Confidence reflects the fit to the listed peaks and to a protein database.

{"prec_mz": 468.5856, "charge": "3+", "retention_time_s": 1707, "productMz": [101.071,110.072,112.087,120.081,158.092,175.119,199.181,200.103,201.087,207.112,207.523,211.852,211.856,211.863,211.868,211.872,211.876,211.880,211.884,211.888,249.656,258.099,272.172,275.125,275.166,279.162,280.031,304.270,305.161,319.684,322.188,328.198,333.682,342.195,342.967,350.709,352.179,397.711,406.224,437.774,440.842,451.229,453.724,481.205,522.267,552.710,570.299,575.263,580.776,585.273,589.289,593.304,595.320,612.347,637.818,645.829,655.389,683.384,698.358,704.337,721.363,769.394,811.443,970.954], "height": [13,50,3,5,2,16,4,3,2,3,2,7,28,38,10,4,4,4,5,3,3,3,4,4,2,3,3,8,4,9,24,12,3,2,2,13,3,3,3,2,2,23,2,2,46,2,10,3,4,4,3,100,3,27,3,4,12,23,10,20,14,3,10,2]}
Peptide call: LLRDNAQAAEFR (99%)
Molecular formula: C60H98N20O19
Theoretical neutral mass: 1402.7317 Da
Precursor error: +2.3 ppm
Intensity explained: 59%
Bonds covered: 10 of 11
Order taken from the database: R3-D4
Peak annotations: 593.304 y5; 522.267 y4; 612.347 b5; 322.188 y2; 451.229 y3; 683.384 b6; 704.337 y6-17; 175.119 y1; 721.363 y6; 101.071 imm. Q; 655.389 a6; 811.443 b7; 120.081 imm. F; 199.181 a2; 645.829 y11(2+); 305.161 y2-17; 580.776 y10-17(2+); 406.224 b7(2+); 589.289 y10(2+); 595.320 b5-17; 249.656 b4(2+); 352.179 y6-18(2+); 112.087 imm. R-17; 200.103 int. AQ; 333.682 b6-17(2+); 397.711 b7-17(2+); 201.087 int. AE; 342.195 b6(2+); 158.092 y1-17; 453.724 y8(2+)

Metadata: Organism of origin: Homo sapiens. Cleaved with trypsin. Fragmentation | HCD.